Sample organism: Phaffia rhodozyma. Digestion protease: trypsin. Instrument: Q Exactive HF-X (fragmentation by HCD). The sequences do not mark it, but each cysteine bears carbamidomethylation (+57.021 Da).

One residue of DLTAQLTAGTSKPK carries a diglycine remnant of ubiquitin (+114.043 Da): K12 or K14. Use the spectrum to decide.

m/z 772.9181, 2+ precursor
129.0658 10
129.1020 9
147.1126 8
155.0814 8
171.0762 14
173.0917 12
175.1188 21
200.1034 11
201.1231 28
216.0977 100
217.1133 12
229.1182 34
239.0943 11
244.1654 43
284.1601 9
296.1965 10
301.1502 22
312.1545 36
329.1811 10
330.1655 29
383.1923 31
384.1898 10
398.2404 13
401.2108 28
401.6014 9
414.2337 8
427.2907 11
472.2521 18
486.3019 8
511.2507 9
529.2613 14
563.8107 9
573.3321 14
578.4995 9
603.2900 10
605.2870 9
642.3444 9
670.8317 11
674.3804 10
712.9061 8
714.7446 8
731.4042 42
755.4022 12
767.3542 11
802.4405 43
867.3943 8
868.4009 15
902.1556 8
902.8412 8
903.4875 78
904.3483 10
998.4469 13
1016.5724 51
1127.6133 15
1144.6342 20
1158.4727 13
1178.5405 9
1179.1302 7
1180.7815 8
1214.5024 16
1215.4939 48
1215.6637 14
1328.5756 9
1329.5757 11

The ions y1 at 147.1126 and y2 at 244.1654 fit K12 and not K14. The modification is located at K12, i.e. DLTAQLTAGTSK(+114.04)PK.

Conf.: secure
Peak labels:
y8: 903.4875
y9: 1016.5724
y2: 244.1654
y7: 802.4405
y6: 731.4042
b3-H2O: 312.1545
b2: 229.1182
b4-H2O: 383.1923
b3: 330.1655
a2: 201.1231
internal-TAQ: 301.1502
y10: 1144.6342
y10-NH3: 1127.6133
b5: 529.2613
y11: 1215.6637
y4: 573.3321
internal-TA: 173.0917
internal-AQ: 200.1034
internal-AG: 129.0658
y5: 674.3804
b5-H2O: 511.2507
y10-H2O++: 563.8107
b6: 642.3444
y1-H2O: 129.1020
y3: 486.3019
internal-TA-H2O: 155.0814
y1: 147.1126
internal-LTAQ: 414.2337
Probably mixed in: TNIGCETYMAPER (2+), giving y1 175.1188, b2 216.0977, b3 329.1811, y3 401.2108, y4 472.2521, y5 603.2900